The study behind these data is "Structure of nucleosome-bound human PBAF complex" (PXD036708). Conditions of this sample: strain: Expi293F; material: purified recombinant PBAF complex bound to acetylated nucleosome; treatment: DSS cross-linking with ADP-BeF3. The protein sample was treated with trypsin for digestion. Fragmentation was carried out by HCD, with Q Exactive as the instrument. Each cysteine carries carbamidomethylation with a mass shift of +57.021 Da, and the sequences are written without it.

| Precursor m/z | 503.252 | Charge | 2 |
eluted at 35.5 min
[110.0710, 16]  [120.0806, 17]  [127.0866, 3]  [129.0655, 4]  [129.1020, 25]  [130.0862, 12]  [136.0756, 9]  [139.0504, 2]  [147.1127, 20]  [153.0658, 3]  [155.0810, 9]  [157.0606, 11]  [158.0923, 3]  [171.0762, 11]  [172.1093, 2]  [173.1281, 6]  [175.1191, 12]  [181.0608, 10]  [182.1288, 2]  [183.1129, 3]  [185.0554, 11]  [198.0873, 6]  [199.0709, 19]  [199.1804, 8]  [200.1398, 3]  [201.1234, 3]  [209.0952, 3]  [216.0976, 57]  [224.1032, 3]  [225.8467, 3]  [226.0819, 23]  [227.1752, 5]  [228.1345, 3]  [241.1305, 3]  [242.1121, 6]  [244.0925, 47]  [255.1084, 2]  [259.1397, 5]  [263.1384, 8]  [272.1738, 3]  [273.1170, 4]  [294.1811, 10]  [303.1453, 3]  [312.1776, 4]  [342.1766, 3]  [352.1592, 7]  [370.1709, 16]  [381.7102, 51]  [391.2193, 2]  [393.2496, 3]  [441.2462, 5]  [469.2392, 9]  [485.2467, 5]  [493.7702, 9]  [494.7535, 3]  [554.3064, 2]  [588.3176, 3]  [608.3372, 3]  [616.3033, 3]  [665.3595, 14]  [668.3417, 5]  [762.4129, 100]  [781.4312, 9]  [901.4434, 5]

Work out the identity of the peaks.
y1 at 147.1127, y2 at 294.1811, y3 at 393.2496, y5 at 608.3372, y6 at 665.3595, y7 at 762.4129, y7++ at 381.7102, b2 at 244.0925, y1-H2O at 129.1020, y1-NH3 at 130.0862, b2-H2O at 226.0819, a2 at 216.0976, internal PG-CO at 127.0866, internal PG at 155.0810, internal QV-CO at 200.1398, internal PGS-H2O at 224.1032, internal QV at 228.1345, internal PGS at 242.1121, internal GSQ-H2O at 255.1084, internal GSQ at 273.1170, internal PGSQ at 370.1709, internal PGSQV at 469.2392, internal PGSQVF at 616.3033, Imm-F at 120.0806

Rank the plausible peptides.
NEPGSQVFK (99%)

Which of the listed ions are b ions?
b2.

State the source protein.
Protein polybromo-1 (PBRM1, Q86U86), residues 263 to 271.

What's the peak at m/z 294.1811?
Peak m/z 294.1811 -> y2: the last 2 residues (FK), charge 1+.